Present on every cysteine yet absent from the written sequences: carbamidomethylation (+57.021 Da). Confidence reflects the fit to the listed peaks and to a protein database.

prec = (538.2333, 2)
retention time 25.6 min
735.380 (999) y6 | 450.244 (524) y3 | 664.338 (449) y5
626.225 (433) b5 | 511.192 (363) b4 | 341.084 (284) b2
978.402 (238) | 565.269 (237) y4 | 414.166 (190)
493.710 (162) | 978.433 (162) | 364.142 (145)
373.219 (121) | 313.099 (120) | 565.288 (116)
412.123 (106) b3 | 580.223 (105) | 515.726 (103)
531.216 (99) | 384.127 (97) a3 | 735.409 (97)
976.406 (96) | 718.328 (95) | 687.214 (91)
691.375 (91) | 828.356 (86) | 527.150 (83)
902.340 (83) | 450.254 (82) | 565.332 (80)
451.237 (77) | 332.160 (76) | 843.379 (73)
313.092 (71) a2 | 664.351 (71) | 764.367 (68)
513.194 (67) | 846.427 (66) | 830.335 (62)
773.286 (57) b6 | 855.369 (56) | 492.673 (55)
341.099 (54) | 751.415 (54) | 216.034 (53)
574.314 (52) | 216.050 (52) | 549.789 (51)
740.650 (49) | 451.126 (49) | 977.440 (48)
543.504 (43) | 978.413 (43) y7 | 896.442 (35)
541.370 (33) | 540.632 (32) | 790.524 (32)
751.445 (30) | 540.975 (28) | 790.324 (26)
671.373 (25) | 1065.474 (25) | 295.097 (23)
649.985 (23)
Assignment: PY(+79.97)AVDFQR (99%)
Formula: C46H67N12O16P
Calculated monoisotopic mass: 1074.4536 Da
Precursor error: -1.4 ppm
Intensity explained: 48%
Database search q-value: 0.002
Taxon: Homo sapiens
Neutral mass: 1074.452 Da

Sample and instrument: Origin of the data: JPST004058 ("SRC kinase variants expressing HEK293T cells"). Organism(s): Homo sapiens. Digest: trypsin.